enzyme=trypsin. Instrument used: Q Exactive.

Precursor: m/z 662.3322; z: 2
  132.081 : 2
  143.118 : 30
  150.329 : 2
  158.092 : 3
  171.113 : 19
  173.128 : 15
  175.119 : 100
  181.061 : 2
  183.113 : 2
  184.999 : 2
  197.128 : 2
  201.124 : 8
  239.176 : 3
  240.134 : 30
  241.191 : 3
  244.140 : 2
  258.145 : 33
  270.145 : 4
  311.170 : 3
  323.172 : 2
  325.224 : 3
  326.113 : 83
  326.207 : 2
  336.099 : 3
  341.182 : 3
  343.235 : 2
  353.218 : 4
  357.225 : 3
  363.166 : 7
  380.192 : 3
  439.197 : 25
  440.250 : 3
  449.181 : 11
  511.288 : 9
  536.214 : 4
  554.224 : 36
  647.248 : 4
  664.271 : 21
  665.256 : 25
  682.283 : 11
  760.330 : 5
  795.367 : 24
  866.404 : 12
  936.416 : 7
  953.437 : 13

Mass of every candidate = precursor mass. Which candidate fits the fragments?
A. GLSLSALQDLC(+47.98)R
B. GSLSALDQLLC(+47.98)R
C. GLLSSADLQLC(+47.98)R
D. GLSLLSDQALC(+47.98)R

Option A. Ion matches (b and y): 10 for A, 5 for B, 7 for C and 6 for D.

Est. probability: 0.90
Peak annotations: {"143.118": "a2", "158.092": "y1-NH3", "171.113": "b2", "173.128": "internal-LS-CO", "175.119": "y1", "183.113": "internal-LS-H2O", "201.124": "internal-LS", "240.134": "b3-H2O", "258.145": "b3", "326.113": "y2", "353.218": "b4-H2O", "439.197": "y3", "440.250": "b5-H2O", "511.288": "b6-H2O", "536.214": "y4-H2O", "554.224": "y4", "664.271": "y5-H2O", "665.256": "y5-NH3", "682.283": "y5", "795.367": "y6", "866.404": "y7", "936.416": "y8-NH3", "953.437": "y8"}